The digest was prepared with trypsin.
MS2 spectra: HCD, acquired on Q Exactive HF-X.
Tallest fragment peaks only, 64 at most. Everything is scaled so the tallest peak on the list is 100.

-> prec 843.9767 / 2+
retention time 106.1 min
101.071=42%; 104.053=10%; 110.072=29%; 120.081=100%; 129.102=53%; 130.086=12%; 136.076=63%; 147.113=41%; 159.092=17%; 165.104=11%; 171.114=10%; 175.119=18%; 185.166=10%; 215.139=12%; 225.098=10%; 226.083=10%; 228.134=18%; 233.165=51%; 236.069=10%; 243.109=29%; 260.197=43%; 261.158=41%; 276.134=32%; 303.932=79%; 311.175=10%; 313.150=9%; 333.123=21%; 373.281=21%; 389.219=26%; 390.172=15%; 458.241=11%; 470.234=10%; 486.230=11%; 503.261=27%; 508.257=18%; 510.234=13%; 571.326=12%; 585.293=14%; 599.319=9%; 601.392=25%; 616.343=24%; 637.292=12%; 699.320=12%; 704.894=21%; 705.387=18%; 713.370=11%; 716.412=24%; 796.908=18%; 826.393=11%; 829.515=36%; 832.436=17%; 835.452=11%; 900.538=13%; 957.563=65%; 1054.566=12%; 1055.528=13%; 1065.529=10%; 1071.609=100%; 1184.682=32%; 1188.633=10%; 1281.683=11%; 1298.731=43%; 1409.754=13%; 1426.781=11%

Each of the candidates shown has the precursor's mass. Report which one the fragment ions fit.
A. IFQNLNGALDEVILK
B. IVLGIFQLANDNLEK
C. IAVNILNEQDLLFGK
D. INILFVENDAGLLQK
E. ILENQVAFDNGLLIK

It's A: IFQNLNGALDEVILK.

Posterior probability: 99%
Explained peaks: 101.071: imm Q, 120.081: imm F, 129.102: y1-H2O, 130.086: y1-NH3, 147.113: y1, 228.134: int(NL), 233.165: a2, 243.109: int(QN), 260.197: y2, 261.158: b2, 276.134: int(FQ), 373.281: y3, 389.219: b3, 470.234: int(QNLN), 486.230: b4-NH3, 503.261: b4, 599.319: b5-NH3, 601.392: y5, 616.343: b5, 704.894: y13-H2O^2, 705.387: y13-NH3^2, 713.370: b6-NH3, 716.412: y6, 829.515: y7, 835.452: p-NH3^2, 900.538: y8, 957.563: y9, 1054.566: y10-NH3, 1071.609: y10, 1184.682: y11, 1298.731: y12, 1409.754: b13-H2O, 1426.781: y13